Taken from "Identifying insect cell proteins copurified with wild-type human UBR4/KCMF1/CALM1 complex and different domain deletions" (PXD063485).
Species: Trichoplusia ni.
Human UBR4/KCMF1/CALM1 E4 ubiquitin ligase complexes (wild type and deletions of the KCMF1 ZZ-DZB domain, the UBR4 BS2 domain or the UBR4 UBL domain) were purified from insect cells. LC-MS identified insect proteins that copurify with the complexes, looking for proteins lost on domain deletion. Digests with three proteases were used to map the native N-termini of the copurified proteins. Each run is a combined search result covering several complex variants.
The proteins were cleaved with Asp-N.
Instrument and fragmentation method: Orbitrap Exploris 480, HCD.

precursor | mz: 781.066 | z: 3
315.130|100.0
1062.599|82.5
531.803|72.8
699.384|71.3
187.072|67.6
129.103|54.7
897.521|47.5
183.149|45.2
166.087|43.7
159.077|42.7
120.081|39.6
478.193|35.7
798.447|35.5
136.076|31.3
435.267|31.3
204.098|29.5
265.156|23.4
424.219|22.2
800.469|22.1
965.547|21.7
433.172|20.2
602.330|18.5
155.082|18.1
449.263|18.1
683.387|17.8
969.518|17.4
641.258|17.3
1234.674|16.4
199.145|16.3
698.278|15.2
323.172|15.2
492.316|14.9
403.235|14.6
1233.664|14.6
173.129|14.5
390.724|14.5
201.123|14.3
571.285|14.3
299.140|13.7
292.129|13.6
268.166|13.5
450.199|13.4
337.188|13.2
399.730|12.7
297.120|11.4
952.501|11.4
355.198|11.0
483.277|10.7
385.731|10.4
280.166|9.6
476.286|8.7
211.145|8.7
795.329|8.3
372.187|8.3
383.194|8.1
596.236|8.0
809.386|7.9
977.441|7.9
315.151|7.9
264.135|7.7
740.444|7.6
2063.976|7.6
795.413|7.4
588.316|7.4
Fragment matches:
y1	166.087
y2	265.156
y4	492.316
y8	965.547
y8++	483.277
y9	1062.599
y9++	531.803
y11	1233.664
b2	187.072
b3	315.130
b4	478.193
b5	641.258
b6	698.278
b7	795.329
b3-H2O	297.120
b9-H2O	977.441
a2	159.077
a4	450.199
internal GP	155.082
internal IS-CO	173.129
internal PI-CO	183.149
internal VV	199.145
internal IS	201.123
internal PI	211.145
internal QY-CO	264.135
internal GPI	268.166
internal QY	292.129
internal PPQ	323.172
internal GPIS	355.198
internal SIGN	372.187
internal PPQT	424.219
internal TFKV	476.286
internal PPQTF	571.285
internal PQTFK	602.330
internal PPQTFK	699.384
imm(F)	120.081
imm(Y)	136.076
y11 M+1	1234.674
Proposed sequence: DAQYYGPISIGNPPQTFKVVF [almost certain]
Chemical formula: C111H161N25O31
Calculated monoisotopic mass: 2340.1790 Da
Matched intensity: 69%
Taxon: Trichoplusia ni
Observed mass: 2340.176 Da
Order not fixed by the main ion series: D1-A2, I8-I10, G11-N12, P14-F17, K18-V19